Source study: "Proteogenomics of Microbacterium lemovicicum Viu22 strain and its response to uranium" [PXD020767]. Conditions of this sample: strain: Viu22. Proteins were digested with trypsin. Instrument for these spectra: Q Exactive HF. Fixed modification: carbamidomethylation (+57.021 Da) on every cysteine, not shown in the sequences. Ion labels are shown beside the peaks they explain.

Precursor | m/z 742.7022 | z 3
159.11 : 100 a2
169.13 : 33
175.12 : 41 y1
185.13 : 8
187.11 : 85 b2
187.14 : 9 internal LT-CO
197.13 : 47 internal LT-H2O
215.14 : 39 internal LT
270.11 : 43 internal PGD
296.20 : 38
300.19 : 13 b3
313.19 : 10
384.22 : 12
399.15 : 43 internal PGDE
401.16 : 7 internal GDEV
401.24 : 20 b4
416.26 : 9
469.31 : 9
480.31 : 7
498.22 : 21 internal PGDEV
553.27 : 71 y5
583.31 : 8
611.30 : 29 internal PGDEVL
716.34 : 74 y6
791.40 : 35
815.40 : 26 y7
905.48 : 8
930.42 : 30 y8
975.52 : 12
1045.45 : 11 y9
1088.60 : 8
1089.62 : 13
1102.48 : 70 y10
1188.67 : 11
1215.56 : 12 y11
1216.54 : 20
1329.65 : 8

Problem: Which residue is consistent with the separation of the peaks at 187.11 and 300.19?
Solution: The separation is 113.08, consistent with leucine or isoleucine (L/I) at residue mass 113.08.

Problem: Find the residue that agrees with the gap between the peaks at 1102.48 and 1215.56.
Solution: The gap comes to 113.08. The residue that fits is leucine or isoleucine (L/I), residue mass 113.08.

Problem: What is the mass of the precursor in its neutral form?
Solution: 2225.085 Da [(m/z − 1.00728) × 3].

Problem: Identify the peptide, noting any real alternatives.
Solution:
1. SVLTPGDEVLLGDDVYGGTYR (confidence 0.99)

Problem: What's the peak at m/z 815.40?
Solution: The annotation at m/z 815.40 is y7, which stands for the last 7 residues (VYGGTYR), charge 1+.